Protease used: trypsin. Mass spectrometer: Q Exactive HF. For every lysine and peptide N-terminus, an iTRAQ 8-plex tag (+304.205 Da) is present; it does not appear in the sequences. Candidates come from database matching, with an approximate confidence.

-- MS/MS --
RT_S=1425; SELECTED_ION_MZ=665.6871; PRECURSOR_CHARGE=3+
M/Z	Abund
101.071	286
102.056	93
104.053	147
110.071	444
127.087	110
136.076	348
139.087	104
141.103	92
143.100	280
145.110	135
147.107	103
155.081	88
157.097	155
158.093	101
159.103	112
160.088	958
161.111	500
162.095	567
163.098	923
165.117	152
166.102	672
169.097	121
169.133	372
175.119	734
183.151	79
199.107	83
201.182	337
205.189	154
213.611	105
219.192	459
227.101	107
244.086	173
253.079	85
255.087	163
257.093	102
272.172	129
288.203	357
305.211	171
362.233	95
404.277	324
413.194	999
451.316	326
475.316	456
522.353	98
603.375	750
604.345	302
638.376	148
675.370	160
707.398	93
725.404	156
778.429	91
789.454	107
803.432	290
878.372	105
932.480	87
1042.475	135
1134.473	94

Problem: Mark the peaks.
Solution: 102.056 [imm(E)], 136.076 [imm(Y)], 158.093 [y1-NH3], 175.119 [y1], 305.211 [cleaved tag], 362.233 [b1], 475.316 [b2], 604.345 [y6], 638.376 [b3], 675.370 [y7], 707.398 [b4-H2O], 725.404 [b4], 803.432 [y9], 932.480 [y10]

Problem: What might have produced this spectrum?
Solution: {"GLYSPSGPEGAASSALAR": 0.99}